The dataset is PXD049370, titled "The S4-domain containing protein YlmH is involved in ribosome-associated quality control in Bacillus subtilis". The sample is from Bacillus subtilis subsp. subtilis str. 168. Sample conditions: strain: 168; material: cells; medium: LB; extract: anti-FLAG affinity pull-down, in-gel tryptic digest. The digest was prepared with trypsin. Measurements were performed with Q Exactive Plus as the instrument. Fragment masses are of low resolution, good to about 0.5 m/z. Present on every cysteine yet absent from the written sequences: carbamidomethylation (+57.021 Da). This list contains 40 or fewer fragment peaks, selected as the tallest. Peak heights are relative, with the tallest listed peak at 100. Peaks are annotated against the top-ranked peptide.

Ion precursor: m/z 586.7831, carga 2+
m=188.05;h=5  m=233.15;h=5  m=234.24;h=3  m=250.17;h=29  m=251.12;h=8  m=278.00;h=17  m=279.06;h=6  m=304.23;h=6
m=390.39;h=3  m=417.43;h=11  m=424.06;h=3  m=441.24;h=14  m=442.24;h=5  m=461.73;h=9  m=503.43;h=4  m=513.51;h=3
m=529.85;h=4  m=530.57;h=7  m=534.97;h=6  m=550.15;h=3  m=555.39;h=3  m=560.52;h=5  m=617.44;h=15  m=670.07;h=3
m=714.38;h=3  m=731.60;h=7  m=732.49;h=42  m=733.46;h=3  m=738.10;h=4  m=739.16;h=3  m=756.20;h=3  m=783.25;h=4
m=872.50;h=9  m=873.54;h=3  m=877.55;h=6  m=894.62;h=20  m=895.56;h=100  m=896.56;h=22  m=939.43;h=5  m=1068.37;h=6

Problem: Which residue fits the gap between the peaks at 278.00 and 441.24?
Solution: Difference 163.24, in line with tyrosine (Y) (residue mass 163.06).

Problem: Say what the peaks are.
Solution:
* 304.23 = y2 +ER
* 417.43 = y3 +I
* 617.44 = y5 +SI
* 732.49 = y6 +D
* 895.56 = y7 +Y
* 529.85 = y8^2 +Y
* 278.00 = b2 +NY
* 441.24 = b3 +Y
* 714.38 = y6-18
* 877.55 = y7-18
* 250.17 = a2
* 442.24 = b3+i
* 733.46 = y6+i
* 896.56 = y7+i

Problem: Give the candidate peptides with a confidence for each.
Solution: NYYDSIIER 99%